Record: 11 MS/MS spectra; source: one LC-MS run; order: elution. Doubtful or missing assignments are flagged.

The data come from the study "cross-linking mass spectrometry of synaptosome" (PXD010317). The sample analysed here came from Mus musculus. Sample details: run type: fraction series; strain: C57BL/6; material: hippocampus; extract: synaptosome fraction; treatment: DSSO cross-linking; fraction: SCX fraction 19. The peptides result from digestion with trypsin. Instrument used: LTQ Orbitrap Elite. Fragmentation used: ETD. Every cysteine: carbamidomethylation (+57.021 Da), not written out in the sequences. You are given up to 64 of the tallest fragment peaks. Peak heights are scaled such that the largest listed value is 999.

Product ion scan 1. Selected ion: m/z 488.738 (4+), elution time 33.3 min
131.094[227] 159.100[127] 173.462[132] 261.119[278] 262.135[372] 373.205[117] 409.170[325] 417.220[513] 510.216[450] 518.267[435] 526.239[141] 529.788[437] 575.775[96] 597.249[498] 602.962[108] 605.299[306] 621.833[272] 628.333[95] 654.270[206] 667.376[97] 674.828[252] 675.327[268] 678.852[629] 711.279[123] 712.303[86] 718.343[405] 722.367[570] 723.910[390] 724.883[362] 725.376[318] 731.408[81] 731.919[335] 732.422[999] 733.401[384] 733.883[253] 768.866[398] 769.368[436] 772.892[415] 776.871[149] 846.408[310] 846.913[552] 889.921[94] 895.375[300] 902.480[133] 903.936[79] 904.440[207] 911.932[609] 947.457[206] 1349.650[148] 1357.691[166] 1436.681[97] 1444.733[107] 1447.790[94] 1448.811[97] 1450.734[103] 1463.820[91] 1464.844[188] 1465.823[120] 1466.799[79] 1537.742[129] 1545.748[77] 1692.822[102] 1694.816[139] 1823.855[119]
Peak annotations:
m/z 131.094: z1 +K
m/z 262.135: z2 +M
m/z 409.170: z3 +M[+15.9949]
m/z 510.216: z4 +T
m/z 597.249: z5 +S
m/z 654.270: z6 +G
m/z 895.375: z9 +SPG
m/z 526.239: z10²⁺ +R
m/z 575.775: z11²⁺ +V
m/z 674.828: z13²⁺ +TP
m/z 718.343: z14²⁺ +S
m/z 768.866: z15²⁺ +T
m/z 1692.822: z16 +R
m/z 846.913: z16²⁺
m/z 903.936: z17²⁺ +N
m/z 602.962: z17³⁺
m/z 261.119: c2 +EN
m/z 417.220: c3 +R
m/z 518.267: c4 +T
m/z 605.299: c5 +S
m/z 529.788: c9²⁺
m/z 621.833: c11²⁺ +SP
m/z 678.852: c13²⁺ +GG
m/z 722.367: c14²⁺ +S
m/z 772.892: c15²⁺ +T
m/z 846.408: c16²⁺ +M[+15.9949]
m/z 911.932: c17²⁺ +M
m/z 712.303: z7+H
m/z 1349.650: z13+H
m/z 1436.681: z14+H
m/z 1537.742: z15+H
m/z 675.327: z13²⁺ isotope
m/z 769.368: z15²⁺ isotope
Possible sequences: {"ENRTSTPVRSPGGSTM[+15.9949]MK": "99%"}
Calculated mass: 1950.9251 Da | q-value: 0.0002 | Protein match: Paralemmin-1 (Palm, Q9Z0P4) | Protein's organism: Mus musculus | Precursor neutral mass: 1950.923 Da | Residues whose order the peaks leave open: T6-P7, S10-P11

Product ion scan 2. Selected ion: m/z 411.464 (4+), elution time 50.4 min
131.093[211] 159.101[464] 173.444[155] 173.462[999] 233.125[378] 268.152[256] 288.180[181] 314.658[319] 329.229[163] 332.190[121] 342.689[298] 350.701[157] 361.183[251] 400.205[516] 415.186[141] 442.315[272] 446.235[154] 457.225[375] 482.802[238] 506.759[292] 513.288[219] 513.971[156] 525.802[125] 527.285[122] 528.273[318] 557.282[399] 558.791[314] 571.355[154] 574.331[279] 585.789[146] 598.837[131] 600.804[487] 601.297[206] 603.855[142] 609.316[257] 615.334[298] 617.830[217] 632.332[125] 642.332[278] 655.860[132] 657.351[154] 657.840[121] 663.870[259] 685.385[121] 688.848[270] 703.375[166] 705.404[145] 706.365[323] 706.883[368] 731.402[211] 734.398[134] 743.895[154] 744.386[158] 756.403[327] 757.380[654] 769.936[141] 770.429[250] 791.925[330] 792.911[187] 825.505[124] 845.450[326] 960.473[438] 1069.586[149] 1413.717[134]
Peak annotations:
m/z 131.093: z1 +K
m/z 268.152: z2 +H
m/z 415.186: z3 +M[+15.9949]
m/z 528.273: z4 +L
m/z 342.689: z5²⁺ +R
m/z 400.205: z6²⁺ +D
m/z 457.225: z7²⁺ +N
m/z 506.759: z8²⁺ +V
m/z 557.282: z9²⁺ +T
m/z 585.789: z10²⁺ +G
m/z 642.332: z11²⁺ +I
m/z 706.365: z12²⁺ +Q
m/z 233.125: c2 +TN
m/z 361.183: c3 +Q
m/z 632.332: c6 +IGT
m/z 731.402: c7 +V
m/z 845.450: c8 +N
m/z 960.473: c9 +D
m/z 558.791: c10²⁺ +R
m/z 615.334: c11²⁺ +L
m/z 688.848: c12²⁺ +M[+15.9949]
m/z 757.380: c13²⁺ +H
m/z 685.385: z5+H
Possible sequences: {"TNQIGTVNDRLM[+15.9949]HK": "99%"}
Calculated mass: 1641.8257 Da | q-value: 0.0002 | Protein match: IST1 homolog (Ist1, Q9CX00) | Protein's organism: Mus musculus | Precursor neutral mass: 1641.827 Da | Residues whose order the peaks leave open: T1-N2

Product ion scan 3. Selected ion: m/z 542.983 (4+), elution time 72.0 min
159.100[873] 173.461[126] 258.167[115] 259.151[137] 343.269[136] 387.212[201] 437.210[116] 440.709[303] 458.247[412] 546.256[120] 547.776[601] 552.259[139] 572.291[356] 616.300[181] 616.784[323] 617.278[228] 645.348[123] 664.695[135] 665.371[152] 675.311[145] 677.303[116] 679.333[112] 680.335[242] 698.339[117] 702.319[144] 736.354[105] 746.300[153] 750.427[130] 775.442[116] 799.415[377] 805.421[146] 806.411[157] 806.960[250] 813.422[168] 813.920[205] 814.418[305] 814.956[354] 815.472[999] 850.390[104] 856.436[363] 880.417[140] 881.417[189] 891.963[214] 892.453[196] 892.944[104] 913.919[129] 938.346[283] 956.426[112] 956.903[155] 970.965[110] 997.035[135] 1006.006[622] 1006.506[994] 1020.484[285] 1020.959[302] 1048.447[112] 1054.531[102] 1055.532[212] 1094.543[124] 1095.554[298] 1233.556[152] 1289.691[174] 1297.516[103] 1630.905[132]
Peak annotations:
m/z 259.151: z2 +QK
m/z 679.333: z5 +FIC
m/z 736.354: z6 +G
m/z 437.210: z7²⁺ +H
m/z 552.259: z9²⁺ +ET
m/z 616.784: z10²⁺ +E
m/z 677.303: c5
m/z 1297.516: c10
m/z 746.300: c12²⁺ +HG
m/z 1233.556: z10+H
Possible sequences: {"WDDRSCTEETHGFICQK": "90%"}
Calculated mass: 2167.9051 Da | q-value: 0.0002 | Protein match: C-type mannose receptor 2 (Mrc2, Q64449) | Protein's organism: Mus musculus | Precursor neutral mass: 2167.903 Da | Residues whose order the peaks leave open: W1-S5, C6-T7, E9-T10, F13-C15, Q16-K17

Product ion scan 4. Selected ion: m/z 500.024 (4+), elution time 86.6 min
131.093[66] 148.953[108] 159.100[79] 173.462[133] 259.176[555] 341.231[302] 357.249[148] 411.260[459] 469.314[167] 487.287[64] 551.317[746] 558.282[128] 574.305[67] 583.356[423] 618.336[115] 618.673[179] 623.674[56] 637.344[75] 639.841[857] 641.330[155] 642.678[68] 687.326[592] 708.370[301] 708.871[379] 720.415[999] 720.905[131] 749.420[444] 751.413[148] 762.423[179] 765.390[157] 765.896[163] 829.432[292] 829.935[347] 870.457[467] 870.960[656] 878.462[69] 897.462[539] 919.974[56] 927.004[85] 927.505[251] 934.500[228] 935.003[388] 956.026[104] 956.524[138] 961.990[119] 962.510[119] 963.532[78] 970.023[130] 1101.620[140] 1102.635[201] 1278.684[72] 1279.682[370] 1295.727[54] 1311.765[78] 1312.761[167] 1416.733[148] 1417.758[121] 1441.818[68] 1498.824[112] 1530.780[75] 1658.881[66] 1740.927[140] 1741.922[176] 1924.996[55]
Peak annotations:
m/z 357.249: y3 +LPK
m/z 574.305: y5 +GC
m/z 131.093: z1 +K
m/z 341.231: z3 +LP
m/z 558.282: z5 +GC
m/z 687.326: z6 +E
m/z 897.462: z8 +LP
m/z 1278.684: z11 +RPQ
m/z 639.841: z11²⁺
m/z 708.370: z12²⁺ +H
m/z 765.390: z13²⁺ +N
m/z 870.457: z15²⁺ +LP
m/z 927.004: z16²⁺ +L
m/z 618.336: z16³⁺
m/z 637.344: z17³⁺ +G
m/z 259.176: c3 +AGL
m/z 469.314: c5 +LP
m/z 583.356: c6 +N
m/z 720.415: c7 +H
m/z 487.287: c9²⁺ +RP
m/z 1101.620: c10 +Q
m/z 551.317: c10²⁺
m/z 1311.765: c12 +LP
m/z 720.905: c13²⁺ +E
m/z 749.420: c14²⁺ +G
m/z 829.432: c15²⁺ +C
m/z 934.500: c17²⁺ +LP
m/z 1279.682: z11+H
m/z 1416.733: z12+H
m/z 1530.780: z13+H
m/z 1740.927: z15+H
m/z 618.673: z16³⁺ isotope
m/z 708.871: z12²⁺ isotope
m/z 765.896: z13²⁺ isotope
m/z 829.935: c15²⁺ isotope
m/z 870.960: z15²⁺ isotope
m/z 935.003: c17²⁺ isotope
m/z 1741.922: z15+H isotope
Possible sequences: {"AGLLPNHRPQLPEGCLPK": "99%"}
Calculated mass: 1996.0676 Da | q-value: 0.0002 | Protein match: Large ribosomal subunit protein mL66 (Mrps18a, Q99N85) | Protein's organism: Mus musculus | Precursor neutral mass: 1996.067 Da | Residues whose order the peaks leave open: L4-P5, R8-P9, L11-P12, L16-P17

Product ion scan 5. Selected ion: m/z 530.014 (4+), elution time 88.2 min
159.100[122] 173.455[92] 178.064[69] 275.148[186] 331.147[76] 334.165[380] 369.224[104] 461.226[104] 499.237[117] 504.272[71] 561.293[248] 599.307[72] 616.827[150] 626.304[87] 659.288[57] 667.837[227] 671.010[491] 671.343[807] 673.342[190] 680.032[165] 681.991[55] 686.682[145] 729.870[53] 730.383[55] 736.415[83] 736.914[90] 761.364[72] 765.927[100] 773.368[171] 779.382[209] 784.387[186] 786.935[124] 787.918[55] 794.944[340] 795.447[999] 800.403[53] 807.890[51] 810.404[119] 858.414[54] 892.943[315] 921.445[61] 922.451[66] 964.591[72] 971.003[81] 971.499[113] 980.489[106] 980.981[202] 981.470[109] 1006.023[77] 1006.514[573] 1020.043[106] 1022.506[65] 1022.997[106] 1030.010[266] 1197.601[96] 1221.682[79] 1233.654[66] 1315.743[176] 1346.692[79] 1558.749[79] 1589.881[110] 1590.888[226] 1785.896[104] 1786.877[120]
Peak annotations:
m/z 800.403: y7
m/z 159.100: z1 +R
m/z 331.147: z3 +DG
m/z 499.237: z5 +AP
m/z 784.387: z7 +WV
m/z 921.445: z8 +H
m/z 461.226: z8²⁺
m/z 673.342: z12²⁺
m/z 779.382: z14²⁺ +DP
m/z 807.890: z15²⁺ +G
m/z 892.943: z17²⁺ +AV
m/z 971.003: z18²⁺ +R
m/z 178.064: c1 +C
m/z 334.165: c2 +R
m/z 504.272: c4 +AV
m/z 561.293: c5 +G
m/z 773.368: c7 +DP
m/z 1197.601: c11
m/z 599.307: c11²⁺
m/z 667.837: c12²⁺ +H
m/z 810.404: c14²⁺ +WV
m/z 980.489: c18²⁺
m/z 922.451: z8+H
m/z 1346.692: z12+H
m/z 1785.896: z17+H
m/z 971.499: z18²⁺ isotope
Possible sequences: {"CRAVGDPEPVVHWVAPDGR": "99%"}
Calculated mass: 2116.0272 Da | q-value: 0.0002 | Protein match: Leucine-rich repeat and fibronectin type III domain-containing protein 1 (Lrfn1, Q2WF71) | Protein's organism: Mus musculus | Precursor neutral mass: 2116.027 Da | Residues whose order the peaks leave open: A3-V4, D6-P7, E8-V11, W13-V14, A15-P16, D17-G18

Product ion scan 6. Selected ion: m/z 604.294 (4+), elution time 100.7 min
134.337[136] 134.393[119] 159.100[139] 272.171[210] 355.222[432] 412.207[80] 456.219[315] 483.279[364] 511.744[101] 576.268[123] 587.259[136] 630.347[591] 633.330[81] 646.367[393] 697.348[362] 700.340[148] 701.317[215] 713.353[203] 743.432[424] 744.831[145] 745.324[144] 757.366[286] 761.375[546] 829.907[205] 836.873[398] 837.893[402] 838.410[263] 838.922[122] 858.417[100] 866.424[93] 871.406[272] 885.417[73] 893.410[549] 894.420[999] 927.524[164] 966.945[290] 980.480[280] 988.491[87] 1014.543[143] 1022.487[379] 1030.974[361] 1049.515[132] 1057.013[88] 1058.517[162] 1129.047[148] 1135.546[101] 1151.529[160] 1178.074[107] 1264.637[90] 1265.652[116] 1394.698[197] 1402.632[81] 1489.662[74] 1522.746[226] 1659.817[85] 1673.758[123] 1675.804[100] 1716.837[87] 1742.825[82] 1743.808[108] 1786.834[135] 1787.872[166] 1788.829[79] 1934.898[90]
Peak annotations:
m/z 272.171: y2 +PR
m/z 646.367: y5 +FQV
m/z 159.100: z1 +R
m/z 355.222: z3 +VP
m/z 483.279: z4 +Q
m/z 630.347: z5 +F
m/z 743.432: z6 +L
m/z 927.524: z8 +SP
m/z 1014.543: z9 +S
m/z 1264.637: z11 +YS
m/z 697.348: z12²⁺ +E
m/z 761.375: z13²⁺ +Q
m/z 829.907: z14²⁺ +H
m/z 858.417: z15²⁺ +G
m/z 980.480: z17²⁺ +ML
m/z 456.219: c4
m/z 587.259: c5 +M
m/z 700.340: c6 +L
m/z 757.366: c7 +G
m/z 894.420: c8 +H
m/z 1022.487: c9 +Q
m/z 511.744: c9²⁺
m/z 1151.529: c10 +E
m/z 576.268: c10²⁺
m/z 701.317: c12²⁺ +YS
m/z 744.831: c13²⁺ +S
m/z 836.873: c15²⁺ +SP
m/z 893.410: c16²⁺ +L
m/z 966.945: c17²⁺ +F
m/z 1030.974: c18²⁺ +Q
m/z 1129.047: c20²⁺ +VP
m/z 1265.652: z11+H
m/z 1394.698: z12+H
m/z 1522.746: z13+H
m/z 1659.817: z14+H
m/z 1716.837: z15+H
Possible sequences: {"EATHMLGHQEYSSSPLFQVPR": "99%"}
Calculated mass: 2413.1485 Da | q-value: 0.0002 | Precursor neutral mass: 2413.147 Da | Residues whose order the peaks leave open: E1-H4, Y11-S12, S14-P15, V19-P20

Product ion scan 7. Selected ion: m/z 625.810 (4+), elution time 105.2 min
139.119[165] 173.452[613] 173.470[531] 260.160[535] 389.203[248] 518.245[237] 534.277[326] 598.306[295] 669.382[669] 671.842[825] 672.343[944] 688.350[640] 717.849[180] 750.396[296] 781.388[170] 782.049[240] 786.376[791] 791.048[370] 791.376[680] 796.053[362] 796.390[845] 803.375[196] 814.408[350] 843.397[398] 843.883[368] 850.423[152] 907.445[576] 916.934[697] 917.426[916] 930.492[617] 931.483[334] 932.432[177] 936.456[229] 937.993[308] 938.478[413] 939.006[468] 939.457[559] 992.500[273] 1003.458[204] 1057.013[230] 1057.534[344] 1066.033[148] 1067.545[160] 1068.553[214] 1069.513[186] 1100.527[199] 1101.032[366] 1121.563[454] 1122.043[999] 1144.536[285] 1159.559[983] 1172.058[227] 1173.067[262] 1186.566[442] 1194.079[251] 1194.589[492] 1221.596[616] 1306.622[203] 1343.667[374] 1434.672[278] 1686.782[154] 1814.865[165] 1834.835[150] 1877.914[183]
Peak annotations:
m/z 669.382: z6
m/z 930.492: z8 +NF
m/z 1067.545: z9 +H
m/z 534.277: z9²⁺
m/z 598.306: z11²⁺ +AG
m/z 671.842: z12²⁺ +F
m/z 907.445: z16²⁺
m/z 992.500: z18²⁺ +LG
m/z 1057.013: z19²⁺ +E
m/z 791.048: z21³⁺ +EE
m/z 260.160: c2 +IE
m/z 389.203: c3 +E
m/z 518.245: c4 +E
m/z 688.350: c6 +LG
m/z 803.375: c7 +D
m/z 932.432: c8 +E
m/z 1003.458: c9 +A
m/z 1159.559: c10 +R
m/z 1306.622: c11 +F
m/z 1434.672: c13 +AG
m/z 717.849: c13²⁺
m/z 786.376: c14²⁺ +H
m/z 843.397: c15²⁺ +N
m/z 916.934: c16²⁺ +F
m/z 1100.527: c19²⁺ +RNP
m/z 796.053: c21³⁺ +SV
m/z 1068.553: z9+H
m/z 672.343: z12²⁺ isotope
m/z 791.376: z21³⁺ isotope
m/z 796.390: c21³⁺ isotope
m/z 1101.032: c19²⁺ isotope
Possible sequences: {"IEEELGDEARFAGHNFRNPSVL": "99%"}
Calculated mass: 2499.2142 Da | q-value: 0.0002 | Protein match: Gamma-enolase (Eno2, P17183) | Protein's organism: Mus musculus | Precursor neutral mass: 2499.211 Da | Residues whose order the peaks leave open: L5-G6, A12-G13, R17-P19, S20-V21

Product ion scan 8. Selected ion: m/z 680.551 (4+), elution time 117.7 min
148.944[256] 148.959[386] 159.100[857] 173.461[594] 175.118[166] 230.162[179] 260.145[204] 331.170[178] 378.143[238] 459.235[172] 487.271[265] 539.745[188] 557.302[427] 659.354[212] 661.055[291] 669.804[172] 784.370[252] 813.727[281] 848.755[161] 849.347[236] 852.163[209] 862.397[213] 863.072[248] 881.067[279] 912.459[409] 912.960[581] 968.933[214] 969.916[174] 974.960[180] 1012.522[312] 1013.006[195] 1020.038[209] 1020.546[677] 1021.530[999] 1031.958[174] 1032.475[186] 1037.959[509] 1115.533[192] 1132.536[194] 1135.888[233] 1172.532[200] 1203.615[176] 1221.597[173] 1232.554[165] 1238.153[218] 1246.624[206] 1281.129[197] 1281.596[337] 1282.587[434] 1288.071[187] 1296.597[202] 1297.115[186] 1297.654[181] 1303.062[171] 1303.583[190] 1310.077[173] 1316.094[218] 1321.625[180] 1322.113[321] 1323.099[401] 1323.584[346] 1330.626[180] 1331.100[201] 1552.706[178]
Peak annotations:
m/z 175.118: y1 +R
m/z 159.100: z1 +R
m/z 260.145: z2 +T
m/z 487.271: z4 +LN
m/z 784.370: z6 +HC
m/z 669.804: z11²⁺
m/z 378.143: c3 +ECA
m/z 849.347: c7
m/z 1552.706: c13
m/z 968.933: c16²⁺ +CSH
Possible sequences: {"ECADLNECLLFGICSHHCLNTR": "90%"}
Calculated mass: 2718.1771 Da | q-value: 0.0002 | Protein match: Low-density lipoprotein receptor-related protein 1B (Lrp1b, Q9JI18) | Protein's organism: Mus musculus | Precursor neutral mass: 2718.175 Da | Residues whose order the peaks leave open: E1-A3, D4-E7, C8-F11, G12-I13, C14-H16, H17-C18, L19-N20

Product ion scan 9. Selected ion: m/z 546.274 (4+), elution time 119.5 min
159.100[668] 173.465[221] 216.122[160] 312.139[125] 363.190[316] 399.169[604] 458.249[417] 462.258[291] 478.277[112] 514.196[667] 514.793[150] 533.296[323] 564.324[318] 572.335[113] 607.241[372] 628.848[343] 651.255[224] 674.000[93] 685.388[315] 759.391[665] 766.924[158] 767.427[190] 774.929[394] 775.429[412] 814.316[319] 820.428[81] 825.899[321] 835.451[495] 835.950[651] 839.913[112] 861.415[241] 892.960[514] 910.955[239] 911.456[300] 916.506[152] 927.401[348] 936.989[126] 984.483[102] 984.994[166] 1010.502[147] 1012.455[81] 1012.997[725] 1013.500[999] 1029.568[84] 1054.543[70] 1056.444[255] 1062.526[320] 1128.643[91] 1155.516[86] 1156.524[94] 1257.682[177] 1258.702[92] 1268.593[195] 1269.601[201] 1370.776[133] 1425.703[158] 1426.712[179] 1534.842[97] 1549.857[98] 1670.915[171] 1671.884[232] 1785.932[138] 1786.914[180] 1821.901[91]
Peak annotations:
m/z 478.277: y4
m/z 159.100: z1 +R
m/z 216.122: z2 +G
m/z 363.190: z3 +F
m/z 462.258: z4 +V
m/z 533.296: z5 +A
m/z 759.391: z7 +EP
m/z 458.249: z8²⁺ +R
m/z 514.793: z9²⁺ +L
m/z 564.324: z10²⁺ +V
m/z 628.848: z11²⁺ +E
m/z 685.388: z12²⁺ +L
m/z 766.924: z13²⁺ +Y
m/z 835.451: z14²⁺ +H
m/z 892.960: z15²⁺ +D
m/z 312.139: c2 +FM[+15.9949]
m/z 399.169: c3 +S
m/z 514.196: c4 +D
m/z 651.255: c5 +H
m/z 814.316: c6 +Y
m/z 927.401: c7 +L
m/z 1056.444: c8 +E
m/z 1155.516: c9 +V
m/z 1268.593: c10 +L
m/z 825.899: c13²⁺ +REP
m/z 861.415: c14²⁺ +A
m/z 910.955: c15²⁺ +V
m/z 984.483: c16²⁺ +F
m/z 1012.997: c17²⁺ +G
m/z 1370.776: z12+H
m/z 1785.932: z15+H
m/z 767.427: z13²⁺ isotope
m/z 835.950: z14²⁺ isotope
m/z 911.456: c15²⁺ isotope
m/z 1013.500: c17²⁺ isotope
m/z 1156.524: c9 isotope
m/z 1269.601: c10 isotope
Possible sequences: {"FM[+15.9949]SDHYLEVLREPAVFGR": "99%"}
Calculated mass: 2181.0677 Da | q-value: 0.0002 | Protein match: Kelch repeat and BTB domain-containing protein 11 (Kbtbd11, Q8BNW9) | Protein's organism: Mus musculus | Precursor neutral mass: 2181.067 Da | Residues whose order the peaks leave open: F1-M2, E12-P13

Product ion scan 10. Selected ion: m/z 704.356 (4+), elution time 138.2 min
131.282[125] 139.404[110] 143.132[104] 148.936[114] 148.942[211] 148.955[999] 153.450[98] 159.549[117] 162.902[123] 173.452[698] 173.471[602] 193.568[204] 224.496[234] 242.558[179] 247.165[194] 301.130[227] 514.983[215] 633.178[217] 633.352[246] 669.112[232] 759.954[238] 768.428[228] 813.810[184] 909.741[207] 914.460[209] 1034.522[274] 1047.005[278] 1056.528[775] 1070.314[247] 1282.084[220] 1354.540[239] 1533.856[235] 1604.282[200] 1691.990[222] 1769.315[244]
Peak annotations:
m/z 914.460: z16²⁺
m/z 1533.856: c14
m/z 1056.528: c19²⁺
Possible sequences: {"[-17.0265]-QIMESTAKVVIIYGEM[+15.9949]NSTLEVGFR": "55%"}
Precursor neutral mass: 2813.395 Da

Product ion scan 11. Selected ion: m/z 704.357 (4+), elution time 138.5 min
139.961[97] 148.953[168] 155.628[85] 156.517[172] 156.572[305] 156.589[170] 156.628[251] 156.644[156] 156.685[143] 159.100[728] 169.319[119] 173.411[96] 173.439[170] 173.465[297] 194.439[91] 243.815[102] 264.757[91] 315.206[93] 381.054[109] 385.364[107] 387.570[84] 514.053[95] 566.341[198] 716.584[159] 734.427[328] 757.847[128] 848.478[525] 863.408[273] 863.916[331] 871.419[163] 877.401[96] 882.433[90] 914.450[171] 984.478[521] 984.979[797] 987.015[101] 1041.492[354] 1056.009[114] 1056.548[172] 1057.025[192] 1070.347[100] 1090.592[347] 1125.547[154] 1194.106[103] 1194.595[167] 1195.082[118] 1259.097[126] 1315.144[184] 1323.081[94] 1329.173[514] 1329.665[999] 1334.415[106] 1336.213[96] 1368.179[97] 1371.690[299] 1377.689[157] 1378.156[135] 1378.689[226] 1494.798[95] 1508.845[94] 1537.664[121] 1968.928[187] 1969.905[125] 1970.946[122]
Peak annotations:
m/z 159.100: z1 +R
m/z 315.206: z2 +R
m/z 863.408: z13²⁺
m/z 984.478: z15²⁺ +LE
m/z 1041.492: z16²⁺ +N
m/z 1125.547: z18²⁺ +AP
m/z 914.450: z22³⁺
m/z 566.341: c5
m/z 734.427: c7 +AP
m/z 848.478: c8 +N
m/z 1090.592: c10 +LE
m/z 1194.106: c20²⁺
m/z 1329.173: c22²⁺ +NR
m/z 863.916: z13²⁺ isotope
m/z 984.979: z15²⁺ isotope
m/z 1329.665: c22²⁺ isotope
Possible sequences: {"GIIQHAPNLENIELYWNSYNNRR": "90%"}
Calculated mass: 2813.3998 Da | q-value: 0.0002 | Protein match: Protein NDRG2 (Ndrg2, Q9QYG0) | Protein's organism: Mus musculus | Precursor neutral mass: 2813.399 Da | Residues whose order the peaks leave open: I2-H5, A6-P7, L9-E10, N11-N20